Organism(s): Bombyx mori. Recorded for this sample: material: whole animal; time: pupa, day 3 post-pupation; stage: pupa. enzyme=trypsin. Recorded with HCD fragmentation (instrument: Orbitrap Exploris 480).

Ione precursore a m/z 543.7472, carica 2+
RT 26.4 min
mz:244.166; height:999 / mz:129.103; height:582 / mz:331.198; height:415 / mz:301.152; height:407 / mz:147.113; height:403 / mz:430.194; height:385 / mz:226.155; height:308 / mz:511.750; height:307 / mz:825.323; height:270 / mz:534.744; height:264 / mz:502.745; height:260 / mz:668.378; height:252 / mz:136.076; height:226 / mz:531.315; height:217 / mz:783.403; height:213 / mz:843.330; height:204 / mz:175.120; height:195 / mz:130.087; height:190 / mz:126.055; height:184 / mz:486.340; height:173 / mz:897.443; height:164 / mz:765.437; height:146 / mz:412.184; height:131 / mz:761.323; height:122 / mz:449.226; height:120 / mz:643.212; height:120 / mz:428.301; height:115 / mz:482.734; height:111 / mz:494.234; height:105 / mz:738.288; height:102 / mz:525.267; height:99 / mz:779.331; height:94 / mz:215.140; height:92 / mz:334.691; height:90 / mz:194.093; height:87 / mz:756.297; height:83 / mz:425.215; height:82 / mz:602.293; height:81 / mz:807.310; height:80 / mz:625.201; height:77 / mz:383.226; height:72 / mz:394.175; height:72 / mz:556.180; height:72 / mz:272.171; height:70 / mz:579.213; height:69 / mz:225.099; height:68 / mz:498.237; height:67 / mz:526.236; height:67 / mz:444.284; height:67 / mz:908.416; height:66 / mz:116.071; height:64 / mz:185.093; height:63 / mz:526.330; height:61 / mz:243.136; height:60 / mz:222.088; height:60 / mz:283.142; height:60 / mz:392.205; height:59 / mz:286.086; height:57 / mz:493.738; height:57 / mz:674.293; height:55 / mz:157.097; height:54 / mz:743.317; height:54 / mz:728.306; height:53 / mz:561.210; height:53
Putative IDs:
- [Acetyl]-M[Oxidation]NDHSISPK [strong]
Molecular formula: C44H71N13O17S
Precursor mass error: -1.2 ppm
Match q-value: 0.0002
Protein: Transferrin (692564, O97158)
Neutral mass: 1085.480 Da
Fragment annotation: y1-H2O at 129.103; y1-NH3 at 130.087; y1 at 147.113; internal SP-CO at 157.097; internal SP at 185.093; internal HS at 225.099; y2-H2O at 226.155; y2 at 244.166; b2-H2O at 286.086; y3 at 331.198; y6++ at 334.691; y7++ at 392.205; internal HSIS at 425.215; y4 at 444.284; y8++ at 449.226; precursor-CH4SO++ at 511.750; y5 at 531.315; precursor-H2O++ at 534.744; b4 at 556.180; b5-CH4SO at 579.213; b5-H2O at 625.201; b5 at 643.212; y6 at 668.378; a6 at 728.306; b6-H2O at 738.288; b6 at 756.297; b7-CH4SO at 779.331; y7 at 783.403; b7-H2O at 825.323; b7 at 843.330; y8 at 897.443